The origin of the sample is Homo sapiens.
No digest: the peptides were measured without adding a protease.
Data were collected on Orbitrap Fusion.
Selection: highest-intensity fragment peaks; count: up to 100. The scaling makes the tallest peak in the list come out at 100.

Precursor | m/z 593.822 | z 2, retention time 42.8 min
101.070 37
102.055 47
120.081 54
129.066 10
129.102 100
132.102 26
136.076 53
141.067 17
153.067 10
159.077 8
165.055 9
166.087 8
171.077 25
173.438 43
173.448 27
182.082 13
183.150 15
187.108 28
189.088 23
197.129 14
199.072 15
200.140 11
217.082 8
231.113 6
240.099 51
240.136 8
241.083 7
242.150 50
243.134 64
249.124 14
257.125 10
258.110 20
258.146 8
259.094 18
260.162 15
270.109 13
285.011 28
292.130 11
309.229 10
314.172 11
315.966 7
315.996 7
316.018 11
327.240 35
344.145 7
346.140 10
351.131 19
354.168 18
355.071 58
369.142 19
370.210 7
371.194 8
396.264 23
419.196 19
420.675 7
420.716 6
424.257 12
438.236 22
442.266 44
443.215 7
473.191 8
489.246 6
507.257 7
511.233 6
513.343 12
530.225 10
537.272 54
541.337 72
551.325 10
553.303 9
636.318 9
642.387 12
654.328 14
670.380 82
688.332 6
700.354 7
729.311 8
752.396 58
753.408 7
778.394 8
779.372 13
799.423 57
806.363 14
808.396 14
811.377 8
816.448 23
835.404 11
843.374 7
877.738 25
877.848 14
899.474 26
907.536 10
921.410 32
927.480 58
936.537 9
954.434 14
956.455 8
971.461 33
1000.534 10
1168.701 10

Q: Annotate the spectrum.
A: 132.102 (y(1)), 260.162 (y(2)), 327.240 (b(3)), 442.266 (b(4)), 541.337 (b(5)), 670.380 (b(6)), 799.423 (b(7)), 927.480 (b(8)), 242.150 (y(2)-H2O), 243.134 (y(2)-NH3), 370.210 (y(3)-H2O), 371.194 (y(3)-NH3), 843.374 (y(7)-NH3), 309.229 (b(3)-H2O), 424.257 (b(4)-H2O), 513.343 (a(5)), 642.387 (a(6)), 314.172 (int. VVD), 344.145 (int. DVE), 443.215 (int. VDVE), 473.191 (int. DVEE), 101.070 (immonium Q), 102.055 (immonium E)

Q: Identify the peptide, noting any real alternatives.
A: KVVDVEEQQL, almost certain, 99%
Probable second peptide in the scan: SEYDRGVNTF (2+), giving 166.087 (y(1)), 217.082 (b(2)), 537.272 (y(5)), 808.396 (y(7)), 921.410 (b(8)), 971.461 (y(8))